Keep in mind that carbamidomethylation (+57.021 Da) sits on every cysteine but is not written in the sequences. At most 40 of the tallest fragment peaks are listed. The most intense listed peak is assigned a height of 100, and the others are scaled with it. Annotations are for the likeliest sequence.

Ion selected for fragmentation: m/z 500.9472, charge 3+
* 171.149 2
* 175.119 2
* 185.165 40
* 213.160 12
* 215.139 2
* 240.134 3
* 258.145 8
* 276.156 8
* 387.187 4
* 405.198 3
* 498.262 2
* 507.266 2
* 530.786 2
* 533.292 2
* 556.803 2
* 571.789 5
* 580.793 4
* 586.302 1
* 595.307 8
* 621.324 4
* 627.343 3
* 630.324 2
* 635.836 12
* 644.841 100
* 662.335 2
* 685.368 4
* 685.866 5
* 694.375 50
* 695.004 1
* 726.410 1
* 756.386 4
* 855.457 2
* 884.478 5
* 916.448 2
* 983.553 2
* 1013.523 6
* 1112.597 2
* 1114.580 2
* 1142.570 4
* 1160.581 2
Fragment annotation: 644.841: y10^2; 694.375: y11^2; 185.165: a2; 635.836: y10-H2O^2; 213.160: b2; 276.156: y2; 595.307: y9^2; 258.145: y2-H2O; 685.866: y11-NH3^2; 685.368: y11-H2O^2; 387.187: y3-H2O; 405.198: y3; 533.292: y4; 530.786: y8^2; 662.335: y5; 586.302: y9-H2O^2
Possible identities:
1) IVVERLEEKEEK (prob. 0.99)
Modifications: none | Theoretical neutral mass: 1499.8195 Da | Mass error: +0.2 ppm | From protein: Co-chaperonin GroES (groES, O67942) | Protein positions: 10-21

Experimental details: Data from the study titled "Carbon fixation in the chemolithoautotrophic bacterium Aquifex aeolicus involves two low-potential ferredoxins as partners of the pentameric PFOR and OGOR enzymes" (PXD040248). The specimen is from Aquifex aeolicus. Digestion was done with trypsin. Instrument: Q Exactive, HCD.